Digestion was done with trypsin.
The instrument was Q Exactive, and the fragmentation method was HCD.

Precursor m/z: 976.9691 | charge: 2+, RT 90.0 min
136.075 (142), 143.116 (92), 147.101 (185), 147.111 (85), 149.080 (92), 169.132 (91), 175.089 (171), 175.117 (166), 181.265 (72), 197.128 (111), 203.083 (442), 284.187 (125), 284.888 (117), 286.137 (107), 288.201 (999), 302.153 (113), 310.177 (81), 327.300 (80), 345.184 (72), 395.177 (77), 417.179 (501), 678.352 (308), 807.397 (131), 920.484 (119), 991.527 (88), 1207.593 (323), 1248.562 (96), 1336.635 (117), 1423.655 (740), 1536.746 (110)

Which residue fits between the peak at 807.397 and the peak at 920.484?
The residue mass of leucine or isoleucine (L/I) is 113.084, which matches the gap of 113.087.

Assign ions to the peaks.
- 175.12: y1
- 288.20: y2
- 678.35: y6
- 807.40: y7
- 920.48: y8
- 991.53: y9
- 1207.59: y11
- 1336.64: y12
- 1423.66: y13
- 1536.75: y14
- 203.08: b2
- 302.15: b3
- 417.18: b4
- 175.09: a2
- 286.14: internal AVD

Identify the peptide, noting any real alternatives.
#1 MAVDISESEAIEAGFDLR: very strong

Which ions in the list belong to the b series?
b2, b3 and b4.

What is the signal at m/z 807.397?
The peak at m/z 807.397 is assigned to y7, which represents the last 7 residues (EAGFDLR), charge 1+.

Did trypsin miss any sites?
None were missed.